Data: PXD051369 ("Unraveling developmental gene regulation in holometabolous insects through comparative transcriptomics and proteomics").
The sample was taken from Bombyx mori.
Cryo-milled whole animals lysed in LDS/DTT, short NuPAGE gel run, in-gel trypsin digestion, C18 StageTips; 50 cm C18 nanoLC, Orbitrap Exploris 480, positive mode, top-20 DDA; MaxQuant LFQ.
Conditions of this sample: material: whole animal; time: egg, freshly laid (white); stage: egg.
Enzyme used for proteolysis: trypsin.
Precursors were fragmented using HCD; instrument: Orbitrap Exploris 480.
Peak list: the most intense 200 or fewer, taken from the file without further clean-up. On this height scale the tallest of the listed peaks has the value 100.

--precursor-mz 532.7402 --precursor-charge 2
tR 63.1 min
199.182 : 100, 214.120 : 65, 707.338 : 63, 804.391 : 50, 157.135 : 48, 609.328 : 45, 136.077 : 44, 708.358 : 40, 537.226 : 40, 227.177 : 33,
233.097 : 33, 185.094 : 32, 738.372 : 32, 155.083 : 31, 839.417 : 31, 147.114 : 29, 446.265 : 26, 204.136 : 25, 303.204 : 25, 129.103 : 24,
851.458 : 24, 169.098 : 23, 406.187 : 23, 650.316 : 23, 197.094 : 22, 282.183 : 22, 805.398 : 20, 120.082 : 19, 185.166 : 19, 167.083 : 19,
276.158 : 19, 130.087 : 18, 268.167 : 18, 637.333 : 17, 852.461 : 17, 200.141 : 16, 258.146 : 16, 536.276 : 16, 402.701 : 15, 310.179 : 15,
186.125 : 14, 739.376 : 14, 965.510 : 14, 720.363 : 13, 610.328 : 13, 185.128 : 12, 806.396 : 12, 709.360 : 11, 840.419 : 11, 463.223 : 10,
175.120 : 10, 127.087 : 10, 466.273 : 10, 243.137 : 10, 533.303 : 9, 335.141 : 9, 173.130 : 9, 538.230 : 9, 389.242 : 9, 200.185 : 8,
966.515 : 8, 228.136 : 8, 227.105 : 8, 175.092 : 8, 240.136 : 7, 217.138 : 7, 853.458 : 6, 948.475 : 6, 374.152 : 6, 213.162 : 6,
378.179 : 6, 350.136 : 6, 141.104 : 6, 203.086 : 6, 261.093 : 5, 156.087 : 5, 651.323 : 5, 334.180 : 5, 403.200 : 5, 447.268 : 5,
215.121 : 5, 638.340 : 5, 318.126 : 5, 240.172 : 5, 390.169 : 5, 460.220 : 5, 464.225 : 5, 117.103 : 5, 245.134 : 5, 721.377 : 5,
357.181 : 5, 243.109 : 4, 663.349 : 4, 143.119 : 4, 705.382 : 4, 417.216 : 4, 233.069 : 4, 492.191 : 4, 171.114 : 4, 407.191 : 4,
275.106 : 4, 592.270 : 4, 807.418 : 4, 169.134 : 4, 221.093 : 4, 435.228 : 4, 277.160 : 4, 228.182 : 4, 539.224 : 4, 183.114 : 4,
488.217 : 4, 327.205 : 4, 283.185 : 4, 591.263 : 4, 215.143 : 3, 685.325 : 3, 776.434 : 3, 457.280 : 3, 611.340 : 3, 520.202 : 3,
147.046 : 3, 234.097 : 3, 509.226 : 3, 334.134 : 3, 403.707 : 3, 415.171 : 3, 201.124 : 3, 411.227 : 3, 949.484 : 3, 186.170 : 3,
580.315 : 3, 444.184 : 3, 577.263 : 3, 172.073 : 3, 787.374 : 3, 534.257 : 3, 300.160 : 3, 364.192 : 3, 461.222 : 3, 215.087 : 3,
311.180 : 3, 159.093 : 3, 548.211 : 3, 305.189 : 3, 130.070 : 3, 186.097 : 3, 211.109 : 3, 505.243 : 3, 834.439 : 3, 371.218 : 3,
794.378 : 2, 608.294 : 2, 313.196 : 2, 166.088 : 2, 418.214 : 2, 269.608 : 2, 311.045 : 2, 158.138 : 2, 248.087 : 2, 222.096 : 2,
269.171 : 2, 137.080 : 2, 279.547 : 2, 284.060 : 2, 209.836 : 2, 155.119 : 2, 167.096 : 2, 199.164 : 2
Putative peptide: EMPGLMAC(+57.02)R
Confidence in the match: 99%
PTMs: carbamidomethylation on C8 | Precursor error: +4.3 ppm | Matched intensity: 18% | Bond coverage: 6 of 8 | Taxon: Bombyx mori
Peak annotations: 175.12 y1, 233.10 a2, 261.09 b2, 318.13 y2-NH3, 402.70 y7 2+, 403.20 y7 2+ 13C, 406.19 y3, 407.19 y3 13C, 415.17 b4, 520.20 y4-NH3, 537.23 y4, 538.23 y4 13C, 650.32 y5, 651.32 y5 13C, 707.34 y6, 787.37 y7-NH3, 804.39 y7, 805.40 y7 13C, 806.40 y7 13C2
Likely also present: VNIEYGLEK, charge 2, m/z 532.78; its peaks: 147.11 y1, 214.12 b2, 276.16 y2, 327.21 b3, 389.24 y3, 446.27 y4, 609.33 y5, 738.37 y6, 851.46 y7